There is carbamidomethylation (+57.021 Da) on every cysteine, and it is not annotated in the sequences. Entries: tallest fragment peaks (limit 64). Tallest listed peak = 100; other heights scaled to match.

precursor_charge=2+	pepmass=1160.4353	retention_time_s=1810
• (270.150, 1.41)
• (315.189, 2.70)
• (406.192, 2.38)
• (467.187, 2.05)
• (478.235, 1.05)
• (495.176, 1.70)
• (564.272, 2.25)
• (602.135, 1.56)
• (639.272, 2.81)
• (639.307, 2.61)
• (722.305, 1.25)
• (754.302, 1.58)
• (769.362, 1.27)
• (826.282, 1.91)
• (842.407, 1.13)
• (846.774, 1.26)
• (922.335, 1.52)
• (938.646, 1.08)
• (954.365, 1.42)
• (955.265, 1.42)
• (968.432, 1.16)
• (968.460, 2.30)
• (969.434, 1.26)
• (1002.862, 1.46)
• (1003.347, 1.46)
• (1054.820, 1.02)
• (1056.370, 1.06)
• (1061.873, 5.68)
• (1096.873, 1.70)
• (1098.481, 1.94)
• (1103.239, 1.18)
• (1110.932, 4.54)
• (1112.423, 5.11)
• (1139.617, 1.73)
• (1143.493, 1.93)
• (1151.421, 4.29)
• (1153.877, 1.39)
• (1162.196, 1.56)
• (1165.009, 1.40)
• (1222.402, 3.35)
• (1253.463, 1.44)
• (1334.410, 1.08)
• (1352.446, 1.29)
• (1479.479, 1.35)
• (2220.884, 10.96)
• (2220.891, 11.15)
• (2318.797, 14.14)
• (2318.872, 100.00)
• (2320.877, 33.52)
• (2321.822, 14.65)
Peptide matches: none found
Observed mass: 2318.856 Da

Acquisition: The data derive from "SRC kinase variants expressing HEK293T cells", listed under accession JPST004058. In terms of species, the sample is from Homo sapiens. The sample: strain: HEK293T; material: cell lysate; extract: TiO2 phosphopeptide enrichment. Peptides were produced with trypsin as the protease.